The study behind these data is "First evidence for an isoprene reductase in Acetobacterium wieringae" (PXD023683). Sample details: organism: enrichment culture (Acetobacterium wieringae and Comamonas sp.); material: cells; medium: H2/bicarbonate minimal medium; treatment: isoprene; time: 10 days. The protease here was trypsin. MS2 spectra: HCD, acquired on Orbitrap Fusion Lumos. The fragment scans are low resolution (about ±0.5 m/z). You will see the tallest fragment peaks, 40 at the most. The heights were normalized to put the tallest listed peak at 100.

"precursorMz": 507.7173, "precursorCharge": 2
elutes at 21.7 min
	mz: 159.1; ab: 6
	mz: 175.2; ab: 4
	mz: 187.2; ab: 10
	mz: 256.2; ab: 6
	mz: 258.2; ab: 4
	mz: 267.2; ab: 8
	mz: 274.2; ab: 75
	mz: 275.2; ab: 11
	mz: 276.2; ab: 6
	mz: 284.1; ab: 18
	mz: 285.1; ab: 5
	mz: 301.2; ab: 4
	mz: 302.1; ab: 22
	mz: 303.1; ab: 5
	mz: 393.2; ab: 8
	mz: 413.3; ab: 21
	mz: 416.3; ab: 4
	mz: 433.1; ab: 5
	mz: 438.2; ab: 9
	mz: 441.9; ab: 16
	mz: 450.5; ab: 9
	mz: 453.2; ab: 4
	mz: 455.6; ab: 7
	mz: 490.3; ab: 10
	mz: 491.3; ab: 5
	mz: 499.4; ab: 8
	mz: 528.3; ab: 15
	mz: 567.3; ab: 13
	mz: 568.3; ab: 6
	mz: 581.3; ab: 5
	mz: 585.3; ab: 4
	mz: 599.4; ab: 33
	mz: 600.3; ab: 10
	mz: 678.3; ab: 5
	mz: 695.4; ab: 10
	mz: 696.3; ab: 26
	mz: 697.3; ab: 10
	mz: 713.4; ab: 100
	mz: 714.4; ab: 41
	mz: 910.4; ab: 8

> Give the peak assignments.
713.4 [y6], 274.2 [a2], 714.4 [y6 iso1], 599.4 [y5], 696.3 [y6-NH3], 302.1 [b2], 413.3 [y3], 284.1 [b2-H2O], 528.3 [y4], 695.4 [y6-H2O], 697.3 [y6-NH3 iso1], 600.3 [y5 iso1], 450.5 [y7++], 159.1 [immonium W], 276.2 [y2], 581.3 [y5-H2O], 258.2 [y2-H2O], 416.3 [b3], 585.3 [b5-NH3]

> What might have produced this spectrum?
DWNADHEK
Confidence in the match: confident

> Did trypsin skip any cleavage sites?
There are none.

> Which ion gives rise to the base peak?
mz=713.4; ion=y6; description=the last 6 residues (NADHEK), charge 1+